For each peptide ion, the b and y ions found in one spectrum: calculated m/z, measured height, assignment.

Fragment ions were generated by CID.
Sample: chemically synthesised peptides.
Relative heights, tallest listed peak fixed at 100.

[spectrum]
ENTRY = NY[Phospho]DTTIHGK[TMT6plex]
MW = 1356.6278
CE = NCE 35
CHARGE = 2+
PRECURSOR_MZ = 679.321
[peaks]
342.224|3 (y4++)
358.080|6 (b2+)
376.276|11 (y1+)
392.748|1 (y5++)
433.297|56 (y2+)
443.271|10 (y6++)
463.176|2 (b7++)
473.107|12 (b3+)
491.687|4 (b8++)
500.785|11 (y7++)
570.356|100 (y3+)
574.154|6 (b4+)
622.300|22 (y8++)
683.440|3 (y4+)
784.488|12 (y5+)
788.286|7 (b6+)
885.536|9 (y6+)
925.345|20 (b7+)
982.367|5 (b8+)
1000.562|4 (y7+)

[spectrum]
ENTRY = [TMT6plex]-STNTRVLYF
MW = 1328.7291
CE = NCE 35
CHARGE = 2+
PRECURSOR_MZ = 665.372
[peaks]
317.202|6 (b1+)
329.150|10 (y2+)
395.224|27 (b5++)
418.250|3 (b2+)
444.759|13 (b6++)
501.301|38 (b7++)
532.293|12 (b3+)
582.832|100 (b8++)
633.341|17 (b4+)
697.403|4 (y5+)
789.442|2 (b5+)
798.451|5 (y6+)
888.510|2 (b6+)
912.494|6 (y7+)
1001.594|8 (b7+)
1013.541|14 (y8+)
1164.657|3 (b8+)

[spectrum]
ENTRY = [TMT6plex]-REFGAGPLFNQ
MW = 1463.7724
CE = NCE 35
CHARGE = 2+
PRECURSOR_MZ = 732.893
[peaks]
261.119|3 (y2+)
386.271|6 (b1+)
395.724|1 (b5++)
408.188|2 (y3+)
424.235|1 (b6++)
472.761|18 (b7++)
515.314|16 (b2+)
521.272|2 (y4+)
529.303|24 (b8++)
602.837|55 (b9++)
618.325|29 (y5+)
659.859|100 (b10++)
662.382|7 (b3+)
675.346|10 (y6+)
719.404|5 (b4+)
790.441|11 (b5+)
803.405|3 (y8+)
847.462|9 (b6+)
944.515|2 (b7+)
950.473|4 (y9+)
1057.599|14 (b8+)
1204.668|11 (b9+)
1318.711|5 (b10+)

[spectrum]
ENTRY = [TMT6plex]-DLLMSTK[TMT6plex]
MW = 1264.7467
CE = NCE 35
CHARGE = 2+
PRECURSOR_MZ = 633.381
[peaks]
345.197|90 (b1+)
376.276|69 (y1+)
458.281|25 (b2+)
461.286|5 (y6++)
477.323|12 (y2+)
564.355|31 (y3+)
571.365|30 (b3+)
695.396|42 (y4+)
702.406|21 (b4+)
789.438|8 (b5+)
808.480|30 (y5+)
890.485|35 (b6+)
921.564|100 (y6+)

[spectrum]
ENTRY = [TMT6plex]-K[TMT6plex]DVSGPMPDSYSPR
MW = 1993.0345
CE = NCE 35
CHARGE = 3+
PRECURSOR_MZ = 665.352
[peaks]
272.172|3 (y2+)
294.218|2 (b1++)
351.731|68 (b2++)
359.204|2 (y3+)
401.265|11 (b3++)
411.193|2 (y7++)
444.781|14 (b4++)
473.292|31 (b5++)
476.713|1 (y8++)
522.267|24 (y4+)
525.240|1 (y9++)
587.428|45 (b1+)
609.299|68 (y5+)
635.865|4 (b8++)
646.801|5 (y12++)
693.379|100 (b9++)
702.455|5 (b2+)
704.314|1 (y13++)
724.326|4 (y6+)
736.895|8 (b10++)
801.523|3 (b3+)
818.426|6 (b11++)
821.379|26 (y7+)
861.942|13 (b12++)
888.555|5 (b4+)
910.469|8 (b13++)
945.577|5 (b5+)
952.419|2 (y8+)
1049.472|6 (y9+)
1106.494|5 (y10+)
1173.670|5 (b7+)
1193.526|9 (y11+)
1292.594|8 (y12+)

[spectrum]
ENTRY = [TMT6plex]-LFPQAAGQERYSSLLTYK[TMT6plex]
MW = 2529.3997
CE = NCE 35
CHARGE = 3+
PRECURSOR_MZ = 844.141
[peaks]
343.254|18 (b1+)
376.276|16 (y1+)
377.239|4 (y4++)
490.323|22 (b2+)
539.339|10 (y2+)
602.345|4 (y8++)
640.387|18 (y3+)
664.370|4 (b10++)
680.395|16 (y9++)
715.434|6 (b4+)
744.917|2 (y10++)
745.901|4 (b11++)
753.471|12 (y4+)
786.471|10 (b5+)
789.417|4 (b12++)
808.946|20 (y11++)
832.933|4 (b13++)
857.508|6 (b6+)
866.555|6 (y5+)
872.975|6 (y13++)
889.475|8 (b14++)
908.494|8 (y14++)
914.530|2 (b7+)
946.017|12 (b15++)
953.587|6 (y6+)
972.523|6 (y15++)
996.541|8 (b16++)
1021.049|100 (y16++)
1040.619|6 (y7+)
1042.588|8 (b8+)
1078.073|8 (b17++)
1094.584|57 (y17++)
1171.631|6 (b9+)
1203.682|6 (y8+)
1359.783|2 (y9+)

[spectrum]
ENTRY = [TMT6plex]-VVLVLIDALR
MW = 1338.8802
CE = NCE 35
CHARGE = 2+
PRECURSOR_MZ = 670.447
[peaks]
288.203|2 (y2+)
329.239|46 (b1+)
359.240|100 (y3+)
400.255|4 (y7++)
428.307|39 (b2+)
474.267|8 (y4+)
541.391|47 (b3+)
587.351|11 (y5+)
640.460|67 (b4+)
700.435|24 (y6+)
753.544|59 (b5+)
799.504|33 (y7+)
866.628|21 (b6+)
912.588|46 (y8+)
981.655|98 (b7+)
1011.656|80 (y9+)
1052.692|22 (b8+)
1165.776|6 (b9+)

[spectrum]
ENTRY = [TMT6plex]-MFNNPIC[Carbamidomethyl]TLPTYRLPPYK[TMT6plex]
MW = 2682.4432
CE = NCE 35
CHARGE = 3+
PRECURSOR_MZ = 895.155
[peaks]
318.700|1 (y3++)
361.211|17 (b1+)
367.226|2 (y4++)
376.276|27 (y1+)
501.819|5 (y6++)
508.279|15 (b2+)
539.339|8 (y2+)
583.350|5 (y7++)
622.322|22 (b3+)
633.874|5 (y8++)
636.392|19 (y3+)
682.400|55 (y9++)
733.445|100 (y4+)
736.365|82 (b4+)
738.942|26 (y10++)
789.466|18 (y11++)
833.418|19 (b5+)
846.529|31 (y5+)
869.482|38 (y12++)
919.468|60 (b13++)
926.024|6 (y13++)
946.502|23 (b6+)
974.550|85 (y14++)
976.010|44 (b14++)
1002.630|7 (y6+)
1024.537|3 (b15++)
1031.572|27 (y15++)
1073.063|6 (b16++)
1088.593|28 (y16++)
1106.532|8 (b7+)
1154.595|11 (b17++)
1162.127|57 (y17++)
1165.693|6 (y7+)
1207.580|15 (b8+)
1266.741|24 (y8+)
1320.664|19 (b9+)
1363.794|50 (y9+)
1417.717|1 (b10+)
1476.878|3 (y10+)
1518.765|1 (b11+)
1577.925|7 (y11+)
1681.828|1 (b12+)
1737.956|5 (y12+)
1948.093|1 (y14+)
1951.013|3 (b14+)

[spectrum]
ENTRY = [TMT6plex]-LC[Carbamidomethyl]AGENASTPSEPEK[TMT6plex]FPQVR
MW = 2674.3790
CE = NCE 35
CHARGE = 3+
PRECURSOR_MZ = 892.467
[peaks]
343.254|10 (b1+)
402.246|1 (y3+)
499.299|23 (y4+)
502.316|28 (y6++)
503.285|19 (b2+)
566.837|1 (y7++)
574.322|16 (b3+)
615.364|100 (y8++)
631.344|12 (b4+)
646.367|14 (y5+)
679.885|5 (y9++)
760.386|30 (b5+)
771.927|64 (y11++)
822.451|11 (y12++)
874.429|22 (b6+)
901.486|3 (y14++)
945.466|22 (b7+)
958.507|12 (y15++)
1003.625|7 (y6+)
1015.517|15 (b15++)
1023.029|2 (y16++)
1032.498|18 (b8+)
1051.539|18 (y17++)
1089.051|12 (b16++)
1132.668|5 (y7+)
1133.546|39 (b9+)
1167.073|20 (y19++)
1201.607|4 (b18++)
1229.720|48 (y8+)
1230.599|23 (b10+)
1251.141|20 (b19++)
1317.631|4 (b11+)
1358.763|4 (y9+)
1445.795|7 (y10+)
1446.673|34 (b12+)
1542.848|30 (y11+)
1543.726|20 (b13+)
1643.895|4 (y12+)
1672.769|6 (b14+)
1730.927|2 (y13+)

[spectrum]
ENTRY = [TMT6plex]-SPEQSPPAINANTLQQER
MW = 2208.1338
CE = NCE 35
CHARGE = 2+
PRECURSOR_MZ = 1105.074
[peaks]
317.202|6 (b1+)
414.255|1 (b2+)
432.220|3 (y3+)
543.298|18 (b3+)
560.279|8 (y4+)
671.356|27 (b4+)
673.363|4 (y5+)
677.857|1 (y12++)
726.384|20 (y13++)
758.388|51 (b5+)
769.900|1 (y14++)
774.410|5 (y6+)
833.929|1 (y15++)
855.441|3 (b6+)
888.453|7 (y7+)
946.977|17 (y17++)
952.494|2 (b7+)
959.490|9 (y8+)
1023.531|10 (b8+)
1073.533|35 (y9+)
1136.615|12 (b9+)
1186.617|10 (y10+)
1250.658|6 (b10+)
1257.655|4 (y11+)
1321.695|4 (b11+)
1354.707|15 (y12+)
1435.738|8 (b12+)
1451.760|100 (y13+)
1536.786|3 (b13+)
1538.792|27 (y14+)
1649.870|12 (b14+)
1666.851|12 (y15+)
1777.928|3 (b15+)
1795.893|2 (y16+)
1892.946|22 (y17+)
1905.987|1 (b16+)